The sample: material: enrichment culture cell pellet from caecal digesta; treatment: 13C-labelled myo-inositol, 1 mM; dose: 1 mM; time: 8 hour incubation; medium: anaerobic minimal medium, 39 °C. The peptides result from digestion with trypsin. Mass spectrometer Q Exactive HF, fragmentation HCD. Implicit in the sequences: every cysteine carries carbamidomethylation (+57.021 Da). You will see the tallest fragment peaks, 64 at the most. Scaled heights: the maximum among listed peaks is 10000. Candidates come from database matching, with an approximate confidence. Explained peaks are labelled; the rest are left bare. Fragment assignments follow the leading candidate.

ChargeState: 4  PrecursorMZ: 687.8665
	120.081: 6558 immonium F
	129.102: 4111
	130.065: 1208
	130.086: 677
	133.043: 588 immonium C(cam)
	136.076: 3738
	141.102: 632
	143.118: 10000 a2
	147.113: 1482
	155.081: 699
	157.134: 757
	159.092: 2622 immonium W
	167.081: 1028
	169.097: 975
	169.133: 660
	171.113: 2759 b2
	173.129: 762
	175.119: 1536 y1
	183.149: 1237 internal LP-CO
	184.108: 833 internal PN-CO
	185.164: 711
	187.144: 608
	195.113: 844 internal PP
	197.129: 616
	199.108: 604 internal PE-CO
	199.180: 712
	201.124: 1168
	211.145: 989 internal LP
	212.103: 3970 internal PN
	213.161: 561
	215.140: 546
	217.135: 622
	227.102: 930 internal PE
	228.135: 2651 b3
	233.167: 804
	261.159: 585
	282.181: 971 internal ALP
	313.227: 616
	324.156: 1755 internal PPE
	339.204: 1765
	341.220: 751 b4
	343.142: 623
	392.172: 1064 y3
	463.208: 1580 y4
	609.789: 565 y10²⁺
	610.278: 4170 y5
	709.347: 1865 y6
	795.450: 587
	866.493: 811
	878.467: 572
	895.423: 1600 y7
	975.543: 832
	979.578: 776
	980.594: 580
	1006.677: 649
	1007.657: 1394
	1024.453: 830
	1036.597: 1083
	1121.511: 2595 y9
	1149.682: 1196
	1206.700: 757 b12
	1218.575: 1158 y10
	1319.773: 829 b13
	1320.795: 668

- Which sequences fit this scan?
  GIGLGFVQHLLALPNPPEWVFAGCR, very high

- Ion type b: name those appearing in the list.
  b2, b3, b4, b12 and b13.